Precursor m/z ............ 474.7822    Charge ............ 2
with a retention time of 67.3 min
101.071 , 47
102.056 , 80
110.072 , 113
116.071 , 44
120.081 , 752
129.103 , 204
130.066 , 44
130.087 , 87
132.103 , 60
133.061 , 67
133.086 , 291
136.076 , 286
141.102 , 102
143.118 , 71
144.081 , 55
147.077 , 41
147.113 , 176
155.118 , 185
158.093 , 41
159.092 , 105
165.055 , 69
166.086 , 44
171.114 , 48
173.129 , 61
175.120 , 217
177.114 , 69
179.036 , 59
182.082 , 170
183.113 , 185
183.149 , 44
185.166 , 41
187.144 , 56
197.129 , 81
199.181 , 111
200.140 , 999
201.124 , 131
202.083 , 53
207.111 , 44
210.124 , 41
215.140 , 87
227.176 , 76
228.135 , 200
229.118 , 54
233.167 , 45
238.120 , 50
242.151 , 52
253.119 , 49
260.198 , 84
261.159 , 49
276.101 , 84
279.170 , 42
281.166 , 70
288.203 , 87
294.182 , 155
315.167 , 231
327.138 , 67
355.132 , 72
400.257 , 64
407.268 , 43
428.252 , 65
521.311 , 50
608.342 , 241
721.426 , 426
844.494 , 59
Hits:
1) NIISNLFK (99%)
Molecular formula: C44H73N11O12 | Matched intensity: 56% | Cleavages seen: 6 of 7 | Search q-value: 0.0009 | Source protein: CD81 antigen (CD81, P60033) | Order taken from the database: N1-I2
Annotation:
120.081  Imm-F
129.103  y1-H2O
130.087  y1-NH3
147.113  y1
173.129  internal IS-CO
183.113  internal IS-H2O
199.181  internal II-CO
200.140  a2
201.124  internal IS
202.083  internal SN
210.124  b2-H2O
227.176  internal II
228.135  b2
261.159  y4²⁺
294.182  y2
315.167  internal ISN
400.257  a4
407.268  y3
428.252  b4
521.311  y4
608.342  y5
721.426  y6

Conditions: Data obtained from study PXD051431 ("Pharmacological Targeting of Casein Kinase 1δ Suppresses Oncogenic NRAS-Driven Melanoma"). Species: Homo sapiens. The study asks how oncogenic NRAS Q61 mutants are stabilised in melanoma and identifies CK1δ and the deubiquitinase USP46 as regulators. Tandem affinity purification coupled to mass spectrometry was used to find interactors of FLAG-S-tagged NRAS Q61R and USP46, compared with an empty vector control, in melanoma cells. Experimental condition: strain: SK-MEL-103; material: cells; treatment: bait: FLAG-S-NRAS Q61R; extract: tandem affinity purification (anti-FLAG then S-protein). The protein sample was treated with trypsin for digestion. Mass spectrometer Q Exactive, fragmentation HCD.